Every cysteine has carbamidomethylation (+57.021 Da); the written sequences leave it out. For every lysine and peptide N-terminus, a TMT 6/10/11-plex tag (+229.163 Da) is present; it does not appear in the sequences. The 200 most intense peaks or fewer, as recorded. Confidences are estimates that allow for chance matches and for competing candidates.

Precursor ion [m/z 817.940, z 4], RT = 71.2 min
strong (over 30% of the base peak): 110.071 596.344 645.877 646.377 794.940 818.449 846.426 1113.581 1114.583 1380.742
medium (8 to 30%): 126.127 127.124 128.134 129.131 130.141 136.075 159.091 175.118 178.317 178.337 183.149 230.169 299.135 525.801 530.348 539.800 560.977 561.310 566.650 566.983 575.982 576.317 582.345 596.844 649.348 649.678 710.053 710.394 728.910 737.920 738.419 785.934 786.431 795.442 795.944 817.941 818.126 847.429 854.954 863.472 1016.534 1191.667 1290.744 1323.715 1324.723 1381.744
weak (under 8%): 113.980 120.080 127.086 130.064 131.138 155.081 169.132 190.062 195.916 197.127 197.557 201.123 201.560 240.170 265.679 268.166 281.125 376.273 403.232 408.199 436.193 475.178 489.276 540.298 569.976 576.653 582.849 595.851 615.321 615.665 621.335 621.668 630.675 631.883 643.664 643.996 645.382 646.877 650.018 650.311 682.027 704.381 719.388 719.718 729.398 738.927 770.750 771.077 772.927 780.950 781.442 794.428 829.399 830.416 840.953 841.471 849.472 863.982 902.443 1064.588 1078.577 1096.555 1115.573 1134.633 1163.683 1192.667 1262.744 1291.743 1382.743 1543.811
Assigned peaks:
y1 +R	175.118
y5	650.311
y7 +PV	846.426
y9 +GI	1016.534
y10 +P	1113.581
y12 +PI	1323.715
y13 +G	1380.742
y14 +Y	1543.811
b4^2	489.276
b5^2 +T	539.800
b6 +I	1191.667
b6^2	596.344
b7 +V	1290.744
b7^2	645.877
b9^2 +PS	737.920
b10^2 +N	794.940
b11^2 +H	863.472
b11^3	575.982
b13^3 +YG	649.348
b15^3 +PI	719.388
b17^3 +PG	770.750
y7-NH3	829.399
y10-NH3	1096.555
b9-H2O^2	728.910
b9-NH3^2	729.398
b10-H2O^2	785.934
b11-NH3^2	854.954
a6	1163.683
a7	1262.744
parent^4	817.941
internal GP-CO	127.086
internal GP	155.081
internal VP-CO	169.132
internal VP	197.127
internal GPI	268.166
internal PSN-H2O	281.125
internal PSN	299.135
internal PSNH	436.193
immonium H	110.071
immonium Y	136.075
immonium W	159.091
whole tag	230.169
reporter	126.127
reporter	127.124
reporter	128.134
reporter	129.131
reporter	130.141
reporter	131.138
b5^2 isotope	540.298
b11^3 isotope	576.317
b11^3 2nd isotope	576.653
b6^2 isotope	596.844
b7^2 isotope	646.377
b7^2 2nd isotope	646.877
b13^3 isotope	649.678
b13^3 2nd isotope	650.018
b15^3 isotope	719.718
b9^2 isotope	738.419
b9^2 2nd isotope	738.927
b17^3 isotope	771.077
b10-H2O^2 isotope	786.431
b10^2 isotope	795.442
b10^2 2nd isotope	795.944
y7 isotope	847.429
y10 isotope	1114.583
b6 isotope	1192.667
b7 isotope	1291.743
y12 isotope	1324.723
y13 isotope	1381.744
y13 2nd isotope	1382.743
Proposed peptide: TKECTIVPSNHYGPIPGIPVGTMWR
Estimated confidence: secure, 99%
Calculated monoisotopic mass: 3267.7302 Da | Share of listed intensity explained: 74% | Taxon: Homo sapiens | Precursor neutral mass: 3267.731 Da

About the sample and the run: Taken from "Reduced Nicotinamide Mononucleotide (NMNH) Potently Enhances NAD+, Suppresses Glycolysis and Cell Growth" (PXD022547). The sample derives from Homo sapiens. The study tests whether reduced nicotinamide mononucleotide (NMNH) raises NAD+ and NADH more strongly than NMN and how it affects glycolysis, the TCA cycle and cell growth. Proteomics of human cultured cells treated with NMNH or control used TMT sixplex labelling, so each run holds a mix of conditions, apparently split into HPLC fractions. Sample conditions: material: cultured cells. Protein digestion was performed with trypsin. Mass spectrometer: Orbitrap Fusion Lumos. Fragmentation method: HCD.